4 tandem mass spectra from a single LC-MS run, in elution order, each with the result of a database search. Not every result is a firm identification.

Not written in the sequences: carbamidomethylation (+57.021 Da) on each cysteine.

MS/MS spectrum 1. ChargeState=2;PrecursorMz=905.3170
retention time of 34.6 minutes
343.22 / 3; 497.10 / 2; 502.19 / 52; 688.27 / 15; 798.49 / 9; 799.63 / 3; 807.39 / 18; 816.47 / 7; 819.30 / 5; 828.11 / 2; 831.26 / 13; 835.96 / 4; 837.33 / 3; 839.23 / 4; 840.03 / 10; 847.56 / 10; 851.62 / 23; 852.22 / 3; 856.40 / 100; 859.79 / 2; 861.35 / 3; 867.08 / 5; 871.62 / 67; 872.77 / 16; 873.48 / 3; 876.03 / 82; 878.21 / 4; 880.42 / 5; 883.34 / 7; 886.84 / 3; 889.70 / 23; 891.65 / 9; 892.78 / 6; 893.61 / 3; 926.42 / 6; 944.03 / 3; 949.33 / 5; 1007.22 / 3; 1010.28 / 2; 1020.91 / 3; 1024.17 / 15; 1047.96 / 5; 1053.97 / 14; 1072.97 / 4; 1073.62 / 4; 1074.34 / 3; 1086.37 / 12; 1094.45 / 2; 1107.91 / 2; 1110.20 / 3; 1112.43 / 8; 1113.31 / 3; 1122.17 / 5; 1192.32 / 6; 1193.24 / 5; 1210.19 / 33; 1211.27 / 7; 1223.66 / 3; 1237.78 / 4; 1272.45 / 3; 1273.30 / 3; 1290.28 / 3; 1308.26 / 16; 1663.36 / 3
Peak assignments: y4 (502.19), y5 +W (688.27), y6 +Q (816.47), y8 +EQ (1073.62), y12^2+ (819.30), b9 (1122.17), b10 +W (1308.26), b13 +PEE (1663.36), y6-H2O (798.49), y7-H2O (926.42), b9-H3PO4 (1024.17), b10-H3PO4 (1210.19), b10-H2O (1290.28), p-H3PO4^2+ (856.40), y6-H2O iso1 (799.63), b10-H3PO4 iso1 (1211.27)
Possible peptides:
  TAS(ph)DS(ph)DEQQWPEEK [85%]
  T(ph)ASDS(ph)DEQQWPEEK [5%]
  T(ph)AS(ph)DSDEQQWPEEK [5%]
Mass error: +0.8 ppm
Matched intensity: 40%
Cleavages seen: 6 of 13
Observed mass: 1808.619 Da

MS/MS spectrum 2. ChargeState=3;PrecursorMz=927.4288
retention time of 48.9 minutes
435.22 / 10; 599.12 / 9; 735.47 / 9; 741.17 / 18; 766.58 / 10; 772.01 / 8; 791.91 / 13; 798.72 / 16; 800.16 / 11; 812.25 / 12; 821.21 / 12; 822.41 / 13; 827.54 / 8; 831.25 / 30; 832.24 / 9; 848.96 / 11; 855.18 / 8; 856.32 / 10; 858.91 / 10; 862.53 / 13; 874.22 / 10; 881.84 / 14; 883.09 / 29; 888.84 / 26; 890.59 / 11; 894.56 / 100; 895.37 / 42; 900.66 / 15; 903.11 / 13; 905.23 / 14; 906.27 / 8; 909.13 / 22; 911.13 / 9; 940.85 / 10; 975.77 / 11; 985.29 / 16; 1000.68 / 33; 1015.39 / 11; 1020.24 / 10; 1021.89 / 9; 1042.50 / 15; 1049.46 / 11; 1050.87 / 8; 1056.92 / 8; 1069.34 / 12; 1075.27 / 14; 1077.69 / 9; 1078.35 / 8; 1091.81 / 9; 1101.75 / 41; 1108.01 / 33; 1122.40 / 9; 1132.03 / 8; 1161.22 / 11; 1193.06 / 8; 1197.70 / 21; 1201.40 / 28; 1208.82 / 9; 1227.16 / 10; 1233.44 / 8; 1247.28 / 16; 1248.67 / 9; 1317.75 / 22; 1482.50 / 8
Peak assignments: y7 (905.23), y14 (1482.50), y16^2+ +SA (821.21), y17^2+ +A (856.32), y20^2+ +ASV (985.29), y21^2+ +A (1020.24), y23^2+ +AA (1091.81), y27^2+ (1233.44), b8 (599.12), b10 +AA (741.17), b11 +A (812.25), b14 +ASV (1069.34), b22^2+ (874.22), b30^2+ (1317.75), y23-H3PO4^2+ (1042.50), b15-H2O (1122.40), b28-H2O^2+ (1201.40), b25^2+ or b26-H3PO4^2+ (1021.89), b27^2+ or b28-H3PO4^2+ (1161.22), p-H3PO4^3+ (894.56), y7 iso1 (906.27)
Possible peptides:
  ATAAAAAAAAAASVASASSSSTAGS(ph)PT(ph)VLTK [20%]
  ATAAAAAAAAAASVASASSSSTAGS(ph)PTVLT(ph)K [15%]
  ATAAAAAAAAAASVASAS(ph)SSSTAGS(ph)PTVLTK [5%]
  ATAAAAAAAAAASVASASS(ph)SSTAGS(ph)PTVLTK [5%]
Observed mass: 2779.265 Da

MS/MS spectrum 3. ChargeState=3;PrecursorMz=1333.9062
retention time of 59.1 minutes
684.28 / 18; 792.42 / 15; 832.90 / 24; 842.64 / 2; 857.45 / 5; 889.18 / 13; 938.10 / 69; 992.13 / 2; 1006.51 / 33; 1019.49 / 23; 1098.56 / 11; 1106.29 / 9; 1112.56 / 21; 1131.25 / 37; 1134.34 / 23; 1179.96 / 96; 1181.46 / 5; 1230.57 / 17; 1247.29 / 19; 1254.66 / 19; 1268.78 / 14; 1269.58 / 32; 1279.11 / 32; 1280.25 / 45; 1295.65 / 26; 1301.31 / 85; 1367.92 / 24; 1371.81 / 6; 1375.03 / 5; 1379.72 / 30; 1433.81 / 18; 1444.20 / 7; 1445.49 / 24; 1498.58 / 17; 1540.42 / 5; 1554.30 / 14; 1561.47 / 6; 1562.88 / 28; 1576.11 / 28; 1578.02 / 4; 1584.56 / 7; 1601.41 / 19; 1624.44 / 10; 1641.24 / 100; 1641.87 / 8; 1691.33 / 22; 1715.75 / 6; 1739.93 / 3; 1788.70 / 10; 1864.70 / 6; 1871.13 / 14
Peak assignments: y10 (1112.56), y13^2+ +PSA (684.28), y17^2+ (938.10), y18^2+ +Y (1019.49), y21^2+ +PGS(ph) (1179.96), y25^2+ (1433.81), y26^2+ +E (1498.58), y27^2+ +E (1562.88), b27^2+ (1578.02), b32^2+ (1871.13), y17-H3PO4^2+ (889.18), y27-H2O^2+ (1554.30), b7-H2O (857.45), b10-H2O (1230.57), b13-NH3 (1624.44), b16-H3PO4 (1864.70), y20^2+ or y21-H3PO4^2+ (1131.25), p-H3PO4^3+ (1301.31)
Possible peptides:
  TFQQIQEEEDDDYPGS(ph)YS(ph)PQDPSAGPLLTEELIK [65%]
  TFQQIQEEEDDDYPGSY(ph)S(ph)PQDPSAGPLLTEELIK [20%]
Observed mass: 3998.697 Da

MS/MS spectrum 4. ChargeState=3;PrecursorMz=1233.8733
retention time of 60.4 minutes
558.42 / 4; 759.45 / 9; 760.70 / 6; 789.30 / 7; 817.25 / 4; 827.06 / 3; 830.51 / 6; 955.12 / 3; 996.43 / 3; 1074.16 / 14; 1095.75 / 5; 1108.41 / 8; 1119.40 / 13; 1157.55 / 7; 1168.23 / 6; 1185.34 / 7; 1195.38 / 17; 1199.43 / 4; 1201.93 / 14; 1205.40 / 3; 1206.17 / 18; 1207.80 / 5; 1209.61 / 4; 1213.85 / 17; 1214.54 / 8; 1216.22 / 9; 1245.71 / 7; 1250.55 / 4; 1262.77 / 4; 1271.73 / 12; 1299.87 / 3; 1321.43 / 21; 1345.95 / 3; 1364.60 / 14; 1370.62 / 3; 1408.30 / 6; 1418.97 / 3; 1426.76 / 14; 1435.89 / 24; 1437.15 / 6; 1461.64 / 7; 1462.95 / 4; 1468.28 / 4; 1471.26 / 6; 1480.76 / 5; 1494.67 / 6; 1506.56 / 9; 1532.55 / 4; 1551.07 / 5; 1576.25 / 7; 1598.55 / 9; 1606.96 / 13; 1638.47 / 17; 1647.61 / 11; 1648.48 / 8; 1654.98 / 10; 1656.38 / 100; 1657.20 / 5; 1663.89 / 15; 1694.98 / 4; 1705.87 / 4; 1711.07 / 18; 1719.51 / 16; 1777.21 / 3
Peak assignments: y7 (759.45), y8 +A (830.51), y11 +VDL (1157.55), y24^2+ (1364.60), y25^2+ +S (1408.30), y30^2+ (1656.38), y31^2+ +V (1705.87), b12 (1199.43), b24^2+ (1321.43), b26^2+ +DL (1435.89), b27^2+ +A (1471.26), b28^2+ +A (1506.56), b31^2+ +NSL (1663.89), b33^2+ +LN (1777.21), b26-H2O^2+ (1426.76), b31-H2O^2+ (1654.98), b22-H2O^2+ or b22-NH3^2+ (1213.85), y30-H2O^2+ or y30-NH3^2+ (1647.61)
Possible peptides:
  STTVPNIDGSLNT(ph)EDDDDDEDDVVDLAANSLLNK [75%]
  STTVPNIDGS(ph)LNTEDDDDDEDDVVDLAANSLLNK [10%]
Observed mass: 3698.598 Da

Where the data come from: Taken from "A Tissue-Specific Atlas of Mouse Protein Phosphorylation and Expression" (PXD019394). The sample under study is from Mus musculus. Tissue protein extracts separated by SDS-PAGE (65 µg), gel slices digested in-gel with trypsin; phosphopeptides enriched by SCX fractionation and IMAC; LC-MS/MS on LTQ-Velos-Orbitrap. The proteins were cleaved with trypsin. The method of fragmentation was CID. The fragment scans are low resolution (about ±0.5 m/z).